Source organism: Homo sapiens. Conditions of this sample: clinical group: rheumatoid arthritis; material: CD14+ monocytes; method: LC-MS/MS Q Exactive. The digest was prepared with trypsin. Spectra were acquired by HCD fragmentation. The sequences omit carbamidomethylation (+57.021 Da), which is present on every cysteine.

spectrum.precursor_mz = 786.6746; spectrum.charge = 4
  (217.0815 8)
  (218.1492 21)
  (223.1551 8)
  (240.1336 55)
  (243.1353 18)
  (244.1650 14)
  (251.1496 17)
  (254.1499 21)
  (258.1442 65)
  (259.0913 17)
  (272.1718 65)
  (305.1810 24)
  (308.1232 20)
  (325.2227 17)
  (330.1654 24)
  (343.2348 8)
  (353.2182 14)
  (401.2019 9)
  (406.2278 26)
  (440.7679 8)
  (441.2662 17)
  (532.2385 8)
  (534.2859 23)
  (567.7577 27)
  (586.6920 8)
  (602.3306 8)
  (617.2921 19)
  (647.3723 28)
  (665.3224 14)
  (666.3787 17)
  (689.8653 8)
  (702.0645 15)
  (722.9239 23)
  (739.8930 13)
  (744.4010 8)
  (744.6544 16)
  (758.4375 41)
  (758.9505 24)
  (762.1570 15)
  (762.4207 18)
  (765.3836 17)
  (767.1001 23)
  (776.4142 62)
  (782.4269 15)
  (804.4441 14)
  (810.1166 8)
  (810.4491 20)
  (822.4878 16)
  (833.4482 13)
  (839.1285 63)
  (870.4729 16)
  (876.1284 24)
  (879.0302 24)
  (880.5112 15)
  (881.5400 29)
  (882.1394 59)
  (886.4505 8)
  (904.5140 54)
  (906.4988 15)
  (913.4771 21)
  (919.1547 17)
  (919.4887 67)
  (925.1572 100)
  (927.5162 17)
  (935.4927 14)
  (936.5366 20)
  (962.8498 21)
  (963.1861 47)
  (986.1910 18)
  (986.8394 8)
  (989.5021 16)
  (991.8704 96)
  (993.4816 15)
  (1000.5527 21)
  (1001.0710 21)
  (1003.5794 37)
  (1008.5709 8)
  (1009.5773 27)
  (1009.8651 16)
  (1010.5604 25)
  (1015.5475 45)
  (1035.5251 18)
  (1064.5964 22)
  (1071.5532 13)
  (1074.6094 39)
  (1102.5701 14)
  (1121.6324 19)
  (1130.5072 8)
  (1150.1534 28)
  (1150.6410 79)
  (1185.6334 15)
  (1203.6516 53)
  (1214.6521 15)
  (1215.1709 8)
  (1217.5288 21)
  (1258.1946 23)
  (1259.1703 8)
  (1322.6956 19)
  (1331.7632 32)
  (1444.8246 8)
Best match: VASLEESEGNKQDLKALKEAVKEIQTSAK 0.99
PTMs: none; Chemical formula: C134H231N37O49; Theoretical neutral mass: 3142.6721 Da; Mass error: -0.9 ppm; Cleavages seen: 25 of 28; Protein match: Cytoskeleton-associated protein 4 (CKAP4, Q07065); Residues: 273-301; Organism: Homo sapiens
Peak assignments: [(217.0815, "internal ES"), (218.1492, "y2"), (240.1336, "b3-H2O"), (243.1353, "internal LE"), (258.1442, "b3"), (259.0913, "internal EE"), (305.1810, "y3"), (330.1654, "internal SLE"), (353.2182, "b4-H2O"), (401.2019, "internal ASLE"), (406.2278, "y4"), (534.2859, "y5"), (602.3306, "y11++"), (647.3723, "y6"), (666.3787, "y12++"), (722.9239, "y13++"), (758.4375, "y14++"), (767.1001, "y21+++"), (776.4142, "y7"), (782.4269, "parent-NH3++++"), (810.1166, "y22+++"), (810.4491, "y22+++ isotope"), (822.4878, "y15++"), (839.1285, "y23+++"), (879.0302, "y16++"), (882.1394, "y24+++"), (904.5140, "y8"), (913.4771, "b25+++"), (925.1572, "y25+++"), (936.5366, "y17++"), (962.8498, "y26+++"), (963.1861, "y26+++ isotope"), (991.8704, "y27+++"), (1003.5794, "y9"), (1015.5475, "y28+++"), (1035.5251, "b19++"), (1074.6094, "y10"), (1121.6324, "y20++"), (1150.1534, "y21++"), (1185.6334, "y11-H2O"), (1203.6516, "y11"), (1214.6521, "y22++"), (1258.1946, "y23++"), (1322.6956, "y24++"), (1331.7632, "y12"), (1444.8246, "y13")]